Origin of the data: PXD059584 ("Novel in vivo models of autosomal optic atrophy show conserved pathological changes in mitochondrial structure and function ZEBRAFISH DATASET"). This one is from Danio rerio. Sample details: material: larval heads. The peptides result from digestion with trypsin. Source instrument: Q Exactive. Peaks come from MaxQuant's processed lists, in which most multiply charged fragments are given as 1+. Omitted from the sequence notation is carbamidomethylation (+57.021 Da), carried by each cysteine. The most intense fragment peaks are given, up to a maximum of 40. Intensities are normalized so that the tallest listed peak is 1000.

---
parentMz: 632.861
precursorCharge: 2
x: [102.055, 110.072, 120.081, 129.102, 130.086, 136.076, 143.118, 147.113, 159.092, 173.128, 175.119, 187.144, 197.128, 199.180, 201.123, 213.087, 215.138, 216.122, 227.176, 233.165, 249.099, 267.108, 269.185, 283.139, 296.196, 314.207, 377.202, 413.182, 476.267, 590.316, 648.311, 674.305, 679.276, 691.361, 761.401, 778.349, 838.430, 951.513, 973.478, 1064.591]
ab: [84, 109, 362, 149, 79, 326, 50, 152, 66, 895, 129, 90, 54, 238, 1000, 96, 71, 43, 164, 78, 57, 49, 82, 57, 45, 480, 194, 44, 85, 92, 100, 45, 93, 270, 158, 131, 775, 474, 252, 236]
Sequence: SLLLFTNVTEK
How sure: 99%
PTMs: none | Intensity explained: 73% | Protein match: IgLON family member 5 precursor (iglon5, A4JYK9) | Protein positions: 266-276 | Organism: Danio rerio | Measured neutral mass: 1263.707 Da
Identified fragments:
201.123: b2
173.128: a2
838.430: y7
314.207: b3
951.513: y8
120.081: immonium F
691.361: y6
199.180: int LL-CO
1064.591: y9
377.202: y3
227.176: int LL
147.113: y1
129.102: y1-H2O
590.316: y5
476.267: y4
102.055: immonium E
130.086: y1-NH3
296.196: b3-H2O